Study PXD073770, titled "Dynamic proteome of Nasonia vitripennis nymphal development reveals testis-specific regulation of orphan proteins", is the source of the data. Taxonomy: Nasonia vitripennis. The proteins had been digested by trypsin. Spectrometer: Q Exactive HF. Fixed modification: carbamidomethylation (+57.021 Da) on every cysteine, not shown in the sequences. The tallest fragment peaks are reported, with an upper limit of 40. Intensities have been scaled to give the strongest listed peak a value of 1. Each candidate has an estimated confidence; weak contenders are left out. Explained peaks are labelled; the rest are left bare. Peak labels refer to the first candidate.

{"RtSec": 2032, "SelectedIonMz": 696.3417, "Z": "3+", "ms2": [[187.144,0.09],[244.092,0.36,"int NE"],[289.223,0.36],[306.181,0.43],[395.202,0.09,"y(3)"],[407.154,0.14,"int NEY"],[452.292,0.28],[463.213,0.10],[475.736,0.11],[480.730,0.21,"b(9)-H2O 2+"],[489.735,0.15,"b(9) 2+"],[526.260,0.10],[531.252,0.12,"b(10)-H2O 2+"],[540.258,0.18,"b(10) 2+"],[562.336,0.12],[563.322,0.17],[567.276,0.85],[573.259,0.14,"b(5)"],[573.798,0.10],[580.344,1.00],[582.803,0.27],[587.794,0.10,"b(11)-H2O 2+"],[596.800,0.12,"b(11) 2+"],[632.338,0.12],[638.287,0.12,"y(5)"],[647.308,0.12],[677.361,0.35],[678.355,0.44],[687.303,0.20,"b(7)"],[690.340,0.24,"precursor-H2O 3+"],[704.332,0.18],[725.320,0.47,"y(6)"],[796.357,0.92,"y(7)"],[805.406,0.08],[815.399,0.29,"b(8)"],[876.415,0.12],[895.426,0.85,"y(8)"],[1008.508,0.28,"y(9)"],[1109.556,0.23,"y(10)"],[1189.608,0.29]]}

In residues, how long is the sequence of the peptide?
Length: 19 residues.

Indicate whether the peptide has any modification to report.
No modification to report.

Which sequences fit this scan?
#1 SVRDDGGKYTIVASNEYGR [99%]

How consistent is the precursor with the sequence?
We calculate m/z 696.3433, so the error is -2.2 ppm.

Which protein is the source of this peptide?
non-specific serine/threonine protein kinase (A0A7M7T6N7), residues 6683 to 6701; number of other genes with the same peptide: 9.

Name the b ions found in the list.
b5, b7, b8, b9, b10 and b11.

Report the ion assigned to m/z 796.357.
You are looking at y(7) at m/z 796.357, which corresponds to the last 7 residues (ASNEYGR), charge 1+.